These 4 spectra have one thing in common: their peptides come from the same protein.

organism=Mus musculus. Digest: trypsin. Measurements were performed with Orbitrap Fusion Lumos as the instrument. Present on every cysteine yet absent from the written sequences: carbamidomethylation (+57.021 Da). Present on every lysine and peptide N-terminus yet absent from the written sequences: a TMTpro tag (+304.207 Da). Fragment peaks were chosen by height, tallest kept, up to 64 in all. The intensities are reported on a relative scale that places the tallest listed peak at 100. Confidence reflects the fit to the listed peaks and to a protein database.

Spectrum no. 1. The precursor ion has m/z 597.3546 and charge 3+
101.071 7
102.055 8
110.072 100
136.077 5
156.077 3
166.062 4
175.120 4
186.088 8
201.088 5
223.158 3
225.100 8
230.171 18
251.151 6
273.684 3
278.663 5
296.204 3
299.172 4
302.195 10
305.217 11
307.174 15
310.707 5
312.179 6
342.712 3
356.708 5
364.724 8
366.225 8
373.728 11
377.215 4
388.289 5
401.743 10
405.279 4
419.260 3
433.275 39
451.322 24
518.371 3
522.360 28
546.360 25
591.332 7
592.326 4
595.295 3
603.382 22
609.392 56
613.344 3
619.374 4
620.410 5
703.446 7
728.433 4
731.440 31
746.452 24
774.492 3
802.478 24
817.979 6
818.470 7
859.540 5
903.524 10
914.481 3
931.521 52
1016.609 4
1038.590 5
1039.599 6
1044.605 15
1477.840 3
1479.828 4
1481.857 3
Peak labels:
- 451.32: y1
- 522.36: y2
- 609.39: y3
- 746.45: y4
- 373.73: y4^2
- 859.54: y5
- 433.28: b1
- 546.36: b2
- 603.38: b3
- 731.44: b4
- 802.48: b5
- 931.52: b6
- 1044.61: b7
- 591.33: b8^2
- 364.72: y4-H2O^2
- 405.28: a1
- 703.45: a4
- 903.52: a6
- 1016.61: a7
- 186.09: internal-GQ
- 201.09: internal-AE
- 223.16: internal-IH-CO
- 225.10: internal-HS
- 251.15: internal-IH
- 299.17: internal-LGQ
- 101.07: immonium Q
- 102.06: immonium E
- 110.07: immonium H
- 305.22: intact tag
Sequences that fit:
* QLGQAEIHSAK [secure, 99%]

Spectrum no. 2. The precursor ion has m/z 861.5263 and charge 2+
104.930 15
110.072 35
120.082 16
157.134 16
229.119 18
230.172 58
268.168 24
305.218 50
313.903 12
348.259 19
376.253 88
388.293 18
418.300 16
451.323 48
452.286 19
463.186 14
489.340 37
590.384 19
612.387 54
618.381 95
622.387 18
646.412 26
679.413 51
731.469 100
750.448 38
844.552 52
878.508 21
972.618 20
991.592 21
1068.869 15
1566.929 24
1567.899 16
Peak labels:
- 451.32: y1
- 622.39: y3
- 679.41: y4
- 750.45: y5
- 878.51: y6
- 991.59: y7
- 376.25: b1
- 489.34: b2
- 618.38: b3
- 731.47: b4
- 844.55: b5
- 972.62: b6
- 348.26: a1
- 590.38: a3
- 305.22: intact tag
Sequences that fit:
* AIELIQAGGNK [secure, 99%]

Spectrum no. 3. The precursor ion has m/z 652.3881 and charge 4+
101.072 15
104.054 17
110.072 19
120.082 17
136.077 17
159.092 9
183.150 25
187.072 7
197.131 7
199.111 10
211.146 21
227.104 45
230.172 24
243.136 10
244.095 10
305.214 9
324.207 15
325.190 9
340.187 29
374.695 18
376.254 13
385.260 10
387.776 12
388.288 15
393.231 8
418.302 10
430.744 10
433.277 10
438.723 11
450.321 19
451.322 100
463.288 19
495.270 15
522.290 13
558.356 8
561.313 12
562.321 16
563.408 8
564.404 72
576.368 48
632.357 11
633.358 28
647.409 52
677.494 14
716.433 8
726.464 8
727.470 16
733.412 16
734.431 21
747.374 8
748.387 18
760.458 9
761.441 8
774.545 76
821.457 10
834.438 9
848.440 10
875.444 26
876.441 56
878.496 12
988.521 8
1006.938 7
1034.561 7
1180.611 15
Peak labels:
- 451.32: y1
- 564.40: y2
- 677.49: y3
- 774.55: y4
- 387.78: y4^2
- 376.25: b1
- 463.29: b2
- 576.37: b3
- 647.41: b4
- 734.43: b5
- 821.46: b6
- 878.50: b7
- 1180.61: b10
- 558.36: b3-H2O
- 716.43: b5-H2O
- 1034.56: b9-H2O
- 183.15: internal-IP-CO
- 199.11: internal-PE-CO
- 211.15: internal-IP
- 227.10: internal-PE
- 243.14: internal-EL
- 340.19: internal-PEL
- 101.07: immonium Q
- 305.21: intact tag
Sequences that fit:
* ASLASSGSSQPELVTIPLIK [secure, 99%]
Probable co-eluting peptide: GAEADQIIEYLK, 3+, precursor 653.38. Ions: b2 433.28, b3 562.32, b4 633.36, y3 727.47, b5 748.39, b6 876.44

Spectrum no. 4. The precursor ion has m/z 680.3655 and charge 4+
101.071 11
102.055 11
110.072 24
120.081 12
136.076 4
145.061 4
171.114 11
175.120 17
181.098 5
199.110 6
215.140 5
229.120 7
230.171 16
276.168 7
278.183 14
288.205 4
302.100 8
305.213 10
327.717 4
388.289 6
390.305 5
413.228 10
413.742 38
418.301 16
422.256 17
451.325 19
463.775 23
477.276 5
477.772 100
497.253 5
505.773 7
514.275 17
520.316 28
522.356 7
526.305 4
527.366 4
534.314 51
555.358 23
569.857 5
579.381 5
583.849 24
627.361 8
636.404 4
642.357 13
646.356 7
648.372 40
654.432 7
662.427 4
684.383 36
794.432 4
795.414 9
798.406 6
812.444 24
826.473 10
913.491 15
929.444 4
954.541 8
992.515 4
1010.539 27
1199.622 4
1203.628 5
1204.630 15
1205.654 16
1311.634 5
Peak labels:
- 175.12: y1
- 276.17: y2
- 413.23: y3
- 514.28: y4
- 627.36: y5
- 684.38: y6
- 812.44: y7
- 913.49: y8
- 1010.54: y9
- 505.77: y9^2
- 418.30: b1
- 555.36: b2
- 278.18: b2^2
- 654.43: b3
- 327.72: b3^2
- 826.47: b5
- 413.74: b5^2
- 954.54: b6
- 477.77: b6^2
- 534.31: b7^2
- 583.85: b8^2
- 648.37: b9^2
- 497.25: y4-NH3
- 794.43: y7-H2O
- 795.41: y7-NH3
- 390.31: a1
- 527.37: a2
- 171.11: internal-GI
- 181.10: internal-PT-H2O
- 199.11: internal-PT
- 215.14: internal-IT
- 229.12: internal-VE
- 101.07: immonium Q
- 102.06: immonium E
- 110.07: immonium H
Sequences that fit:
* IHVGDQIVEINGEPTQGITHTR [probable, 90%]

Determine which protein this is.
Membrane-associated guanylate kinase, WW and PDZ domain-containing protein 3 (Magi3, Q9EQJ9).

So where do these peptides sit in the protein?
QLGQAEIHSAK (382-392), ASLASSGSSQPELVTIPLIK (567-586), IHVGDQIVEINGEPTQGITHTR (1063-1084), AIELIQAGGNK (1085-1095).

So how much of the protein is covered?
Coverage: 64 of 1476 residues, 4%.